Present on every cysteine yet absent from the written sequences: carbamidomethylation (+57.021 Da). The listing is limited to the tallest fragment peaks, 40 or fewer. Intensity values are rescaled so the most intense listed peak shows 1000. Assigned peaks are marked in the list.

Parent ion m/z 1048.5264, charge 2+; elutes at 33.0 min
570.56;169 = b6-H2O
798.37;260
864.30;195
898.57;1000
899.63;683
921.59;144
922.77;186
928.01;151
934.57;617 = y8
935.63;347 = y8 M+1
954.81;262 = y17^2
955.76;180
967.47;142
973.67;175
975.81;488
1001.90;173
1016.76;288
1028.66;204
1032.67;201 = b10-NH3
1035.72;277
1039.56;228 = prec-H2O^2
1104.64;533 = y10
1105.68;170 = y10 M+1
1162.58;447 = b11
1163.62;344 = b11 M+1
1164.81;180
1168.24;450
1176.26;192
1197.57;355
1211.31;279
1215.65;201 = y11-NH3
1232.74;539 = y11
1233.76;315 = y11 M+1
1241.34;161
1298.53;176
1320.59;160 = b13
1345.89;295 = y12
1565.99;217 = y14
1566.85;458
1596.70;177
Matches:
1) TSQLTGYIQGISAEELEEK (confidence 90%)
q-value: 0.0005; Precursor neutral mass: 2095.038 Da

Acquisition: Sample organism: Eubacterium limosum. Experimental condition: strain: ATCC 8486; genome: CP019962.1; material: cells; treatment: gamma-butyrobetaine as growth substrate; dose: 50 mM; medium: defined anaerobic low salt medium. Proteolysis: trypsin. Measurements were performed with Orbitrap Fusion as the instrument. Expect fragment mass errors of up to 0.5 m/z.